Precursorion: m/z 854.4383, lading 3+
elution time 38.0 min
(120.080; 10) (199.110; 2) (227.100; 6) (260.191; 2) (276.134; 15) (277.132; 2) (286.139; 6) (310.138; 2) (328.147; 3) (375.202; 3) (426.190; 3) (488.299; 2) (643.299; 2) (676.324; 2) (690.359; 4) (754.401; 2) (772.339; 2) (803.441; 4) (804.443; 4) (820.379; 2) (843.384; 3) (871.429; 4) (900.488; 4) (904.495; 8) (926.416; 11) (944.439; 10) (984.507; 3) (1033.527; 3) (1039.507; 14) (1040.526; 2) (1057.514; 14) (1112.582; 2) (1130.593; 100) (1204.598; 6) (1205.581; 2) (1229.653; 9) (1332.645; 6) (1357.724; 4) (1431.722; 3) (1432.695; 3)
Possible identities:
1. EGVVSAGGDATIFQVPETLSDEVLK (secure)
Precursor error: +0.9 ppm
Explained intensity: 86%
Cleavages seen: 13 of 24
Neutral mass: 2560.293 Da
Assigned peaks: 120.080: imm. F; 227.100: internal PE; 276.134: internal FQ; 286.139: b3; 310.138: internal PET-H2O; 328.147: internal PET; 375.202: internal FQV; 488.299: y4; 690.359: y6; 772.339: b9; 803.441: y7; 843.384: b10; 904.495: y8; 926.416: b11-H2O; 944.439: b11; 1033.527: y9; 1039.507: b12-H2O; 1057.514: b12; 1112.582: y10-H2O; 1130.593: y10; 1204.598: b13; 1229.653: y11; 1332.645: b14; 1357.724: y12; 1431.722: b15

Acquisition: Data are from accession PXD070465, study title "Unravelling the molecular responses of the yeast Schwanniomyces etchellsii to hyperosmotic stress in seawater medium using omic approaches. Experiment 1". Experimental condition: organism: Schwanniomyces etchellsii; strain: CECT 11406; material: yeast cells. The protease here was trypsin. The instrument was TripleTOF 6600+.